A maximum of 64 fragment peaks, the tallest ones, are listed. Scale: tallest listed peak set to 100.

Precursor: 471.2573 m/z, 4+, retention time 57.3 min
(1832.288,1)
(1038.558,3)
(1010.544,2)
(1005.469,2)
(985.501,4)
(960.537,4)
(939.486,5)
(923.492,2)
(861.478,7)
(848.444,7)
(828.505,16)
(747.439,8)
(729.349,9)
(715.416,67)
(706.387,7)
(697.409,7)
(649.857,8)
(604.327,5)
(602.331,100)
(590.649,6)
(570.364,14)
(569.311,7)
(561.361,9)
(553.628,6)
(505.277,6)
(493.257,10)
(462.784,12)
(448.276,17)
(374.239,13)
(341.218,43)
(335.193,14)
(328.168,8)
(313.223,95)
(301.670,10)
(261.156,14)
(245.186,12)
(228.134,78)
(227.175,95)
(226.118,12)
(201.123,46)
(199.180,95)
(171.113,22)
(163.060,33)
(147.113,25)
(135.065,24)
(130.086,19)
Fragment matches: 201.123 a2, 147.113 y1, 130.086 y1-NH3, 448.276 y4, 335.193 y3, 561.361 y5, 747.439 y6, 861.478 y7, 706.387 y12++
Match: LDIEHGEKVNWLLSTK
How sure: very high
Molecular formula: C85H136N22O26 | Calculated monoisotopic mass: 1880.9996 Da | Intensity explained: 15% | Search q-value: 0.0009 | Neutral mass: 1881.000 Da | Order not fixed by the main ion series: L1-E4, H5-V9, S14-T15
Probable co-eluting peptide: ILLPMVQK/2 at m/z 471.30, with 227.175 b2, 374.239 y3, 505.277 y4, 602.331 y5, 715.416 y6, 828.505 y7

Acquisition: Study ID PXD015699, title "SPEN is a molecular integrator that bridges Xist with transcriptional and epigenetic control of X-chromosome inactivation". The sample under study is from Mus musculus. Sample details: material: nuclear extract; extract: GFP-trap immunoprecipitate. The protease here was trypsin. Setup: Q Exactive HF-X, HCD.